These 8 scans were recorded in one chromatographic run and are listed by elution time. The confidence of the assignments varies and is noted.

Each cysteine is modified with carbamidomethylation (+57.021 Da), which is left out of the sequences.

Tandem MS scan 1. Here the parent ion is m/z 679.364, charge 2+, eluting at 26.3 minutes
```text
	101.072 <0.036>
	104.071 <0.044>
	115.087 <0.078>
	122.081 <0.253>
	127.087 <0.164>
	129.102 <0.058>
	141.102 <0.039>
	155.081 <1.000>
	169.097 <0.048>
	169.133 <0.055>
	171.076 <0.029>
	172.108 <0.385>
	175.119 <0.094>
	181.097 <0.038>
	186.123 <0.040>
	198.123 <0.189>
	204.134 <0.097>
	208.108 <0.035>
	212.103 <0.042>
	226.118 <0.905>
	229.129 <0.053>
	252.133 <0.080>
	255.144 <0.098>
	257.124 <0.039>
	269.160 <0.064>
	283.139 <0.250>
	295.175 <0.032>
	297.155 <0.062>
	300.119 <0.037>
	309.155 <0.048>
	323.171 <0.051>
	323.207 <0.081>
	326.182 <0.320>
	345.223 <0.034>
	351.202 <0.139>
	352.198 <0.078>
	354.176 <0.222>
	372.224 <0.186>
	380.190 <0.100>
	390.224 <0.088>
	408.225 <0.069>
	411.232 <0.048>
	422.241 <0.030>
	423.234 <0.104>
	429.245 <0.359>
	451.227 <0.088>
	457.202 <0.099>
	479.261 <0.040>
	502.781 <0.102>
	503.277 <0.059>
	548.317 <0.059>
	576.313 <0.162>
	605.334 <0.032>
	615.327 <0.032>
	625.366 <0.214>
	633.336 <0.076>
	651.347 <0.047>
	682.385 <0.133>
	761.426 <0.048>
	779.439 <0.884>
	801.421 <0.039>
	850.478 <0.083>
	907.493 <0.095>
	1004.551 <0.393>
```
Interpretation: GAPGAPGAPGPVGPAGK - 0.98
Cleavages seen: 11 of 16
Protein match: Collagen alpha-1(I) chain (COL1A1, P02452)
Assignments:
101.072 a(2)
127.087 int PG-CO
129.102 y(1)-H2O
141.102 int AP-CO
155.081 int PG
169.097 int AP
186.123 y(2)-H2O
198.123 a(3)
204.134 y(2)
208.108 b(3)-H2O
226.118 b(3)
252.133 int PGP
255.144 a(4)
283.139 b(4)
297.155 int APGA
323.171 int PGAP
326.182 a(5)
351.202 int PGPV
354.176 b(5)
372.224 y(4)
380.190 int PGAPG
390.224 y(9)^2
408.225 int PGPVG
422.241 int PVGPA
423.234 a(6)
429.245 y(5)
451.227 b(6)
479.261 int PVGPAG
502.781 y(12)^2
625.366 y(7)
682.385 y(8)
779.439 y(9)
850.478 y(10)
907.493 y(11)
1004.551 y(12)

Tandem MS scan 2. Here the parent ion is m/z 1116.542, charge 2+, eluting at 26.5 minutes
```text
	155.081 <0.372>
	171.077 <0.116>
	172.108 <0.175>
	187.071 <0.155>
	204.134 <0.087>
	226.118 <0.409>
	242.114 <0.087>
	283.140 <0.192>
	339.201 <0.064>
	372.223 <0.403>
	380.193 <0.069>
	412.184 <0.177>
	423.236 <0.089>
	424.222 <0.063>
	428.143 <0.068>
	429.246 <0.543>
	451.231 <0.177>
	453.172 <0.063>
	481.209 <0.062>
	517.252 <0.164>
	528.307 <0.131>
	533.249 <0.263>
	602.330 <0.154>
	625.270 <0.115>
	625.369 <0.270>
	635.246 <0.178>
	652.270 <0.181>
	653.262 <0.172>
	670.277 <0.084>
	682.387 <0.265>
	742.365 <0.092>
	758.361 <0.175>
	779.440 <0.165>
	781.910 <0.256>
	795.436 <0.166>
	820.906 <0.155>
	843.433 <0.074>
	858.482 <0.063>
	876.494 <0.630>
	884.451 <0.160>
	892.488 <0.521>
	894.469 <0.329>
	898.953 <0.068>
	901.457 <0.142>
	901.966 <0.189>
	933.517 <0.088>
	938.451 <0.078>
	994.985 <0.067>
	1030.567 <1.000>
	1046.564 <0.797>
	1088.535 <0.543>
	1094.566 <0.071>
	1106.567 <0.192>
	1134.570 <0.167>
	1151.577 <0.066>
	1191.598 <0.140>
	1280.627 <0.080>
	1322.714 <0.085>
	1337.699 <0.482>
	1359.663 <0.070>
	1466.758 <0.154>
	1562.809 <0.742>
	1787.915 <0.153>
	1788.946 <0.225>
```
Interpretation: GENGSPGAPGAP(ox)GHPGPPGPVGPAGK - 0.45 / GENGSPGAPGAPGHP(ox)GPPGPVGPAGK - 0.30 / something else - 0.25
Assignments for the first candidate:
155.081 int PG
171.077 int P(ox)G
187.071 b(2)
204.134 y(2)
226.118 int PGA
242.114 int GSP
283.140 int GAPG
372.223 y(4)
380.193 int PGAPG
428.143 b(5)-NH3
429.246 y(5)
451.231 int PGAPGA
533.249 int PGAP(ox)GH
625.369 y(7)
652.270 b(8)-H2O
670.277 b(8)
682.387 y(8)
779.440 y(9)
781.910 y(18)^2
876.494 y(10)
894.469 y(21)^2
933.517 y(11)
1030.567 y(12)
1337.699 y(15)
1562.809 y(18)
1787.915 y(21)

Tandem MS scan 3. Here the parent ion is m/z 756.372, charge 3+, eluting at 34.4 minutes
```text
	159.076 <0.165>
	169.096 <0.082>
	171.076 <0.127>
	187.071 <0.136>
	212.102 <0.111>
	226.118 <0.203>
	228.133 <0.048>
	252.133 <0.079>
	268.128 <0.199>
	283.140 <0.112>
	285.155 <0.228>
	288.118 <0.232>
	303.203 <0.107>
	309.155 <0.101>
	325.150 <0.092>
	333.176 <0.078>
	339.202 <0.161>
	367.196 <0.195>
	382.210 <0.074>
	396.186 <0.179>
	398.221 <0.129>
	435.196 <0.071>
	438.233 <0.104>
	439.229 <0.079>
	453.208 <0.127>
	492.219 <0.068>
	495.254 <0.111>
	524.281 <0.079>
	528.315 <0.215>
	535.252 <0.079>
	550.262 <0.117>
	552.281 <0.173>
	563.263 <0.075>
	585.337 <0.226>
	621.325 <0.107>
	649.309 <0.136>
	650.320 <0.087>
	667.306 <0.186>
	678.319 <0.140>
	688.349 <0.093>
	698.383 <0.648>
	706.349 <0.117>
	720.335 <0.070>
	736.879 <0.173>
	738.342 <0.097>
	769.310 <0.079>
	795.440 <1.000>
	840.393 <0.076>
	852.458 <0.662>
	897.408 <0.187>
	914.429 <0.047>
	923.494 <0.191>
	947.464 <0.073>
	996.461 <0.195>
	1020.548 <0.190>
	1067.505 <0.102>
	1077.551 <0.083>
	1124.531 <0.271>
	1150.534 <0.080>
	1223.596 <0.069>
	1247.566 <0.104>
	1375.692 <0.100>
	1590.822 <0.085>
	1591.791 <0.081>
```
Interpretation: GEGGPP(ox)GVAGPPGGSGPAGPP(ox)GPQGVK - 0.65 / something else - 0.35
Assignments:
159.076 a(2)
169.096 int PA
171.076 int P(ox)G
187.071 b(2)
212.102 int GGP
226.118 int PQ
228.133 int GVA
252.133 int GPP
268.128 int GPP(ox)
283.140 int GPQ
285.155 int QGV
303.203 y(3)
309.155 int GPPG
325.150 int GGPP(ox)
367.196 int PP(ox)GV
382.210 int PQGV
396.186 int P(ox)GPQ
398.221 y(8)^2
438.233 int PP(ox)GVA
453.208 int P(ox)GPQG
495.254 int PP(ox)GVAG
528.315 y(5)
550.262 int PP(ox)GPQG
552.281 int P(ox)GPQGV
585.337 y(6)
667.306 b(8)
688.349 y(16)^2
698.383 y(7)
720.335 b(9)-H2O
736.879 y(17)^2
738.342 b(9)
795.440 y(8)
852.458 y(9)
923.494 y(10)
1020.548 y(11)
1247.566 b(16)
1375.692 y(16)

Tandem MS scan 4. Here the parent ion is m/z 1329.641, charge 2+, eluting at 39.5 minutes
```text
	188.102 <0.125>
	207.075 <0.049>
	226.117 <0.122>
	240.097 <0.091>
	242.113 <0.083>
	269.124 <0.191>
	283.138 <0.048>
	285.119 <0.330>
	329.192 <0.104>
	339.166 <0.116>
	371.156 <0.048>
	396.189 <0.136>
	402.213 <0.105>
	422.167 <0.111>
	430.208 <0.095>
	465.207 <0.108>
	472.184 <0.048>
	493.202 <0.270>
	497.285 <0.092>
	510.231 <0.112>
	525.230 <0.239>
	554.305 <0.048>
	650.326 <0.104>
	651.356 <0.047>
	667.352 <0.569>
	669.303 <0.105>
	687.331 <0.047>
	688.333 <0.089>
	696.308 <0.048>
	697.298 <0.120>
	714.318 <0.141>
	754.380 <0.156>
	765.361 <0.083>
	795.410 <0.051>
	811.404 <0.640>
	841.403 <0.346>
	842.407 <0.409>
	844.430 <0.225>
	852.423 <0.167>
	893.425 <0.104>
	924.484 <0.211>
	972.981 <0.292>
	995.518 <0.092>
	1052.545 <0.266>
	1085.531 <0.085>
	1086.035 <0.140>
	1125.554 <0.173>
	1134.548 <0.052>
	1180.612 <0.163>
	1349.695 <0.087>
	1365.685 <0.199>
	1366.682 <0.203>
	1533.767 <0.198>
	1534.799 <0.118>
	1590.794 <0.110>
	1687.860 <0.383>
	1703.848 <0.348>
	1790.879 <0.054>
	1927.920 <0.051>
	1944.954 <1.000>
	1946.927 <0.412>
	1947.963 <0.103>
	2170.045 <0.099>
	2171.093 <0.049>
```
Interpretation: GFP(ox)GNPGAPGSP(ox)GPAGQQGAIGSP(ox)GPAGPR - 0.55 / GFP(ox)GNPGAP(ox)GSPGPAGQQGAIGSP(ox)GPAGPR - 0.15 / something else - 0.30
Assignments for the first candidate:
226.117 int PGA
242.113 int PGS
269.124 int GNP
283.138 int GAPG
285.119 int P(ox)GN
329.192 y(3)
339.166 int P(ox)GPA
396.189 int P(ox)GPAG
472.184 b(5)-NH3
497.285 y(5)
510.231 int P(ox)GNPGA
554.305 y(6)
650.326 y(7)-NH3
667.352 y(7)
696.308 b(8)-H2O
697.298 b(8)-NH3
714.318 b(8)
754.380 y(8)
811.404 y(9)
852.423 y(19)^2
924.484 y(10)
972.981 y(22)^2
995.518 y(11)
1052.545 y(12)
1085.531 y(25)^2
1086.035 y(25)^2 iso1
1180.612 y(13)
1365.685 y(15)
1366.682 y(15) iso1
1533.767 y(17)
1590.794 y(18)
1703.848 y(19)
1790.879 y(20)
1927.920 y(22)-NH3
1944.954 y(22)
2170.045 y(25)

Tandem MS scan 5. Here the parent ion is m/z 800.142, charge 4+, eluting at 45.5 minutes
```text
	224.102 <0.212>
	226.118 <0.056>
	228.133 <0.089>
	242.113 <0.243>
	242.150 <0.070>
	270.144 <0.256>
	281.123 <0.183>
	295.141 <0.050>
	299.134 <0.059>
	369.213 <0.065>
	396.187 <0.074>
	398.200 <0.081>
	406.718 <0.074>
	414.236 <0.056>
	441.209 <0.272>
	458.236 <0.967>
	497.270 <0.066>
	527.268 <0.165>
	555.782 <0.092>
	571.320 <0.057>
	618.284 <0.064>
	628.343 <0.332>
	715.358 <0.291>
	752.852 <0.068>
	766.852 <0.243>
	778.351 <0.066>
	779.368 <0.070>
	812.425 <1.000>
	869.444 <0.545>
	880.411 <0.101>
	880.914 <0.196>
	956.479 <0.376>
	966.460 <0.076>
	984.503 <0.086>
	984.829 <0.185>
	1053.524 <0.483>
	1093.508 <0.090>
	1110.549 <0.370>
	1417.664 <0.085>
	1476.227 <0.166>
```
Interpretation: GPSGPP(ox)GPDGNKGEP(ox)GVVGAVGTAGPSGPSGLPGER - 0.35 / something else - 0.65
Assignments:
224.102 b(3)-H2O
226.118 int AGP
228.133 int VGA
242.113 b(3)
270.144 int P(ox)GV
281.123 b(4)-H2O
299.134 b(4)
369.213 int P(ox)GVV
396.187 b(5)
398.200 y(8)-NH3^2
406.718 y(8)^2
441.209 y(4)-NH3
458.236 y(4)
497.270 int P(ox)GVVGA
527.268 y(11)^2
555.782 y(12)^2
571.320 y(5)
628.343 y(6)
766.852 b(17)^2
778.351 b(9)
812.425 y(8)
869.444 y(9)
880.411 b(20)^2
880.914 b(20)^2 iso1
956.479 y(10)
1053.524 y(11)
1093.508 y(12)-NH3
1110.549 y(12)

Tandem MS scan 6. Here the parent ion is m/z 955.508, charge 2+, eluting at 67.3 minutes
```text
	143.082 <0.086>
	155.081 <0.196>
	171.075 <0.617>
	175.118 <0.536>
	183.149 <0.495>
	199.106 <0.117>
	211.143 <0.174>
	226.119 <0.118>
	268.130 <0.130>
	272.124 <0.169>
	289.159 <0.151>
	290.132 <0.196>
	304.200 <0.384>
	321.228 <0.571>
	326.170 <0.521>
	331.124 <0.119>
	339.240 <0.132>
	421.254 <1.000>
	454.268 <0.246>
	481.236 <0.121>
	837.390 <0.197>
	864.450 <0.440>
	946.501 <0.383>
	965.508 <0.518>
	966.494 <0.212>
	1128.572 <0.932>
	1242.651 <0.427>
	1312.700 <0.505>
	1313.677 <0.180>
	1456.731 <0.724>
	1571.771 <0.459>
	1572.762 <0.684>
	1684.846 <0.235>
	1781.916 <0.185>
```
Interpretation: KPLDGSALYTGSALDFVR - 0.99
Cleavages seen: 10 of 17
Protein match: Collagen alpha-3(VI) chain (COL6A3, P12111)
Assignments:
175.118 y(1)
183.149 int PL-CO
211.143 int PL
321.228 b(3)-H2O
326.170 int PLD
331.124 int DGSA
339.240 b(3)
421.254 y(3)
454.268 b(4)
864.450 y(8)
946.501 precursor-H2O^2
965.508 y(9)
1128.572 y(10)
1312.700 y(12)
1456.731 y(14)
1571.771 y(15)
1572.762 y(15) iso1
1684.846 y(16)
1781.916 y(17)

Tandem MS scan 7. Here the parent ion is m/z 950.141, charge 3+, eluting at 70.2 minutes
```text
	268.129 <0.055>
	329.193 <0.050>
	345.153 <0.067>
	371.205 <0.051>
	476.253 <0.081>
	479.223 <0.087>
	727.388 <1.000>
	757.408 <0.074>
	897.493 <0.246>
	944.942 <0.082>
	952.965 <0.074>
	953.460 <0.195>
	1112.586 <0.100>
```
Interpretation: GFTGLQGLP(ox)GPP(ox)GPNGEQGSAGIPGPFGPR - 0.35 / something else - 0.65
Assignments:
268.129 int P(ox)GP
329.193 y(3)
345.153 b(4)-H2O
476.253 b(5)
479.223 int PP(ox)GPN
727.388 y(7)
897.493 y(9)
952.965 y(20)^2
1112.586 y(12)

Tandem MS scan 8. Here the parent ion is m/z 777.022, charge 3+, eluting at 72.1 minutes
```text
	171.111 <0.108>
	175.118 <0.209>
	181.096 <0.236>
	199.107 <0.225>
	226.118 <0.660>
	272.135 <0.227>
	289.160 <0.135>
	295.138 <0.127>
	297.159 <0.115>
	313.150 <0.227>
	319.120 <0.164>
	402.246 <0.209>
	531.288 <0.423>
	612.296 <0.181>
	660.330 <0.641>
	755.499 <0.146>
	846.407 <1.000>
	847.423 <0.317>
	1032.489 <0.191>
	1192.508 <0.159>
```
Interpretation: PTPQSLGEPTECWWEEINR - 0.99
Cleavages seen: 9 of 18
Protein match: Dermatopontin (DPT, Q07507)
Assignments:
171.111 a(2)
175.118 y(1)
181.096 b(2)-H2O
199.107 b(2)
226.118 int PQ
272.135 y(2)-NH3
289.160 y(2)
295.138 int PQS-H2O
313.150 int PQS
402.246 y(3)
531.288 y(4)
612.296 int PQSLGE
660.330 y(5)
846.407 y(6)
1032.489 y(7)
1192.508 y(8)

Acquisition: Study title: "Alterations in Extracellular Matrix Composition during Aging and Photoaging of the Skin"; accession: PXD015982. Sample species: Homo sapiens. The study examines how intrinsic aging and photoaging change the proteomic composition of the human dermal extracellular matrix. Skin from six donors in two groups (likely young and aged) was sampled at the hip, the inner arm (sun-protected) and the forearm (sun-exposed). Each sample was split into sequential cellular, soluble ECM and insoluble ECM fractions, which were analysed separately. Recorded for this sample: material: skin, inner arm (sun-protected); extract: insoluble ECM fraction (CNBr digest). For digestion, trypsin was used. Recorded on LTQ Orbitrap Velos.